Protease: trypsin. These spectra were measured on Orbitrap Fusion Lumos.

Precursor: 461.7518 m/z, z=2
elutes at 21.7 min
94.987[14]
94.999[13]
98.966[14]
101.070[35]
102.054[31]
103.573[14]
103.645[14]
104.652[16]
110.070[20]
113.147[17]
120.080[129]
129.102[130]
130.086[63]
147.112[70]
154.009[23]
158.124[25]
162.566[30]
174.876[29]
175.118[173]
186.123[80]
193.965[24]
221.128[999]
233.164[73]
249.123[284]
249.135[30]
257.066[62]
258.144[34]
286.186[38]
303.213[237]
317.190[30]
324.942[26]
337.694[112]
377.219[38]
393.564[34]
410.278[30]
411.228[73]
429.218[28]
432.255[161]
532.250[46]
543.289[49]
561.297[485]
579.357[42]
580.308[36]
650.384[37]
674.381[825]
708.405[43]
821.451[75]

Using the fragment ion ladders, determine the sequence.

The precursor has m/z 461.7518 and charge 2+, which gives a neutral mass of 921.489 Da.

y fragments, read from the C-terminus, starting with one water and one proton (19.018):
y1 175.118: +156.100 = R
y2 303.213: +128.095 = K
y3 432.255: +129.042 = E
y4 561.297: +129.042 = E
y5 674.381: +113.084 = L/I
y6 821.451: +147.070 = F
Last y -> MH+ (whole peptide): 101.05 = T

The matched sequence, TFIEEKR, has a theoretical mass of 921.492 Da. The steps do not tell L from I, so the letters chosen there are not shown by the ladders.

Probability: 0.99
Explained peaks:
| m/z | ion |
|---|---|
| 102.054 | E immonium |
| 120.080 | F immonium |
| 175.118 | y1 |
| 221.128 | a2 |
| 249.123 | b2 |
| 258.144 | EK internal |
| 286.186 | y2-NH3 |
| 303.213 | y2 |
| 337.694 | y5²⁺ |
| 411.228 | y6²⁺ |
| 432.255 | y3 |
| 543.289 | y4-H2O |
| 561.297 | y4 |
| 674.381 | y5 |
| 821.451 | y6 |